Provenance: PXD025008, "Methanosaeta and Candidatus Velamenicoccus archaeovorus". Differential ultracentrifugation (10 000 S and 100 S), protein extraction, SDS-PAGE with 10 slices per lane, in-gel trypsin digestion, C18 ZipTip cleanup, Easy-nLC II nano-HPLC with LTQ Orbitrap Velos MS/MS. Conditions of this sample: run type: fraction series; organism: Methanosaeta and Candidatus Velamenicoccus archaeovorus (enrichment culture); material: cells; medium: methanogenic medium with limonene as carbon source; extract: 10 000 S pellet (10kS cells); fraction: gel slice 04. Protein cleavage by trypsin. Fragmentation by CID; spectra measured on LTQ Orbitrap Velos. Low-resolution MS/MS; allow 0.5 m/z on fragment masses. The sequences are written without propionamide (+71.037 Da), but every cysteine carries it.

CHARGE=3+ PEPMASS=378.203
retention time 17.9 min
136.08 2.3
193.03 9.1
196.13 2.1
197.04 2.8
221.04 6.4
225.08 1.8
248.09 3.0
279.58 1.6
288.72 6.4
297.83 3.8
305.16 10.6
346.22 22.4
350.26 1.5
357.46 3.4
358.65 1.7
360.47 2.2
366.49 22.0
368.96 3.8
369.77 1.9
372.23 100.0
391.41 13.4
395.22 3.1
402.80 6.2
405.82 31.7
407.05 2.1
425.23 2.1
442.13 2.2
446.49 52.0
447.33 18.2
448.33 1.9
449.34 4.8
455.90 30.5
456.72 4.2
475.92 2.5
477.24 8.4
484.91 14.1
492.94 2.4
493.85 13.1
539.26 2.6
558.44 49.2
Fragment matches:
mz,ion
305.16,y3
288.72,y5^2
193.03,y5^3
346.22,y6^2
402.80,y7^2
446.49,y8^2
442.13,b4
425.23,b4-NH3
539.26,b5-H2O
405.82,b7-H2O^2
484.91,b9-H2O^2
493.85,b9^2 or y9-H2O^2
372.23,precursor-H2O^3
Candidates:
  QLSIDRDTGK - very high
PTMs: none | Calculated mass: 1131.5884 Da | Intensity explained: 58% | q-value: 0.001 | Order taken from the database: Q1-L2, R6-D7, T8-K10